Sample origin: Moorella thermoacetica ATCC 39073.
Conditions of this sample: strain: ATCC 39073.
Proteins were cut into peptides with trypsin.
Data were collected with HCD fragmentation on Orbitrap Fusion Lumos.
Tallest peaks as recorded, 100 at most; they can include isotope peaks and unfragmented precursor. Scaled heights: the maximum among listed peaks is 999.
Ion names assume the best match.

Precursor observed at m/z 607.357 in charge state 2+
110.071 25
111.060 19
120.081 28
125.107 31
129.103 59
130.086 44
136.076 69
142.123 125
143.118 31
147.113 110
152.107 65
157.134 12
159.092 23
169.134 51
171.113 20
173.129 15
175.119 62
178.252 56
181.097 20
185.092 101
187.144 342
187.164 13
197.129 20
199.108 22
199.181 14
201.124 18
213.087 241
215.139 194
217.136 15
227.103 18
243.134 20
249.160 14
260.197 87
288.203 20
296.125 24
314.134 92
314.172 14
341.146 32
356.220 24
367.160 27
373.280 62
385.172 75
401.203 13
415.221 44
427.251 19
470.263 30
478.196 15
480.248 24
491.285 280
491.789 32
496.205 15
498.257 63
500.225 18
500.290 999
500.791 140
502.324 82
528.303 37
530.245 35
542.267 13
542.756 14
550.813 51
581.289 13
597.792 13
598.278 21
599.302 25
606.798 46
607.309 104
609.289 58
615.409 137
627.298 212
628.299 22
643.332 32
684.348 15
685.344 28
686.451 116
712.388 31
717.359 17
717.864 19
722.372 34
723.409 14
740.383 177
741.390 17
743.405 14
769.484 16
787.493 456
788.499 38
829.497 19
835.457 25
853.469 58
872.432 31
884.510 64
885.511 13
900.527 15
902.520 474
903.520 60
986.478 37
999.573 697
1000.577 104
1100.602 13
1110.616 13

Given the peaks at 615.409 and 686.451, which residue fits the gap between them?
Difference 71.042, in line with alanine (A) (residue mass 71.037).

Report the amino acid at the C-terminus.
The residue is lysine (K).

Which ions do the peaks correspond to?
147.113 (y1), 260.197 (y2), 373.280 (y3), 502.324 (y4), 615.409 (y5), 686.451 (y6), 787.493 (y7), 902.520 (y8), 999.573 (y9), 500.290 (y9++), 550.813 (y10++), 215.139 (b2), 599.302 (b6), 712.388 (b7), 129.103 (y1-H2O), 130.086 (y1-NH3), 769.484 (y7-H2O), 884.510 (y8-H2O), 491.285 (y9-H2O++), 197.129 (b2-H2O), 581.289 (b6-H2O), 187.144 (a2), 171.113 (internal-TP-CO), 181.097 (internal-TP-H2O), 185.092 (internal-PD-CO), 199.108 (internal-TP), 213.087 (internal-PD), 243.134 (internal-LE), 296.125 (internal-TPD-H2O), 314.134 (internal-TPD), 314.172 (internal-ALE), 356.220 (internal-LEI), 385.172 (internal-PDTA), 401.203 (internal-DTAL), 415.221 (internal-TALE), 498.257 (internal-PDTAL), 627.298 (internal-PDTALE), 491.789 (y9-H2O++ isotope), 500.791 (y9++ isotope), 628.299 (internal-PDTALE isotope), 788.499 (y7 isotope), 885.511 (y8-H2O isotope), 903.520 (y8 isotope), 1000.577 (y9 isotope)

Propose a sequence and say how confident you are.
LTPDTALEILK
Estimated confidence: confident, 99%

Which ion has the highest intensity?
Ion: y9++. m/z: 500.290. Corresponds to the last 9 residues (PDTALEILK), charge 2+.

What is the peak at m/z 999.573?
That peak, m/z 999.573, is y9: the last 9 residues (PDTALEILK), charge 1+.

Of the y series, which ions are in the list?
y1, y2, y3, y4, y5, y6, y7, y8, y9 and y10.

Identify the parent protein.
NADH dehydrogenase subunit E (Moth_1719, Q2RHR8), residues 144 to 154.